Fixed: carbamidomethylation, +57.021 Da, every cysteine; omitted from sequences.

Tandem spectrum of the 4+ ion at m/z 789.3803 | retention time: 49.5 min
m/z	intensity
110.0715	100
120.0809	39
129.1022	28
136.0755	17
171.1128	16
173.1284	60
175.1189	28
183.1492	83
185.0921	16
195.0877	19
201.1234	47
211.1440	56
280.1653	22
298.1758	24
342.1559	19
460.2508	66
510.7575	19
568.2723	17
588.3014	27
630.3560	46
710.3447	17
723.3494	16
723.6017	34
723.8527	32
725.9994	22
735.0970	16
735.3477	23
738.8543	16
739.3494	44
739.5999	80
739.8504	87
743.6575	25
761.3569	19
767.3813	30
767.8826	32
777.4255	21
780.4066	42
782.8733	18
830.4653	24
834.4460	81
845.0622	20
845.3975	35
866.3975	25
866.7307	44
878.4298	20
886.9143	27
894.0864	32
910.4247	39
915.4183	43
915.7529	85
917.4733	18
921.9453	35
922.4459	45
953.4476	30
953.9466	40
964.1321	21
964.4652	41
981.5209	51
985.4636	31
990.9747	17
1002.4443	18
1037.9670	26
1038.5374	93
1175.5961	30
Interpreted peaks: y1 (175.1189); y4 (460.2508); y6 (630.3560); y7 (777.4255); y8 (834.4460); y9 (981.5209); y10 (1038.5374); y11 (1175.5961); y11++ (588.3014); y13++ (710.3447); y14++ (738.8543); y18++ (910.4247); y19++ (953.9466); y25+++ (866.3975); y26+++ (915.4183); y28+++ (985.4636); y28++++ (739.3494); b2 (201.1234); b3 (298.1758); y18-CH4SO++ (878.4298); y19-CH4SO++ (921.9453); b3-H2O (280.1653); b14-H2O++ (723.3494); a2 (173.1284); internal-GL (171.1128); internal-PL-CO (183.1492); internal-SP (185.0921); internal-GH (195.0877); internal-PL (211.1440); internal-FGH (342.1559); immonium H (110.0715); immonium F (120.0809); y28++++ iso1 (739.5999); y28++++ iso2 (739.8504); y25+++ iso1 (866.7307); y26+++ iso1 (915.7529); y19-CH4SO++ iso1 (922.4459)
Proposed peptide: ISPLFGHLDMHSGAQSGPM(+15.99)HGFGFGLPTSR (high, 99%)
Modified residues: oxidation on M19 | Monoisotopic mass: 3153.4913 Da | Mass error: +0.3 ppm | Matched intensity: 70% | Backbone bonds with an ion: 16 of 29 | Protein: Branched-chain alpha-ketoacid dehydrogenase kinase (BCKDK, O14874) | Residues: 345-374 | Taxon: Homo sapiens | Order not fixed by the main ion series: I1-S2, G6-H11, G13-S16, P18-M19, G25-L26, P27-S29

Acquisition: Organism(s): Homo sapiens. Experimental condition: material: right atrium biopsy; clinical group: mitral valve regurgitation; fraction: 6. Proteins were cut into peptides with trypsin. Spectra were recorded on Q Exactive using HCD fragmentation.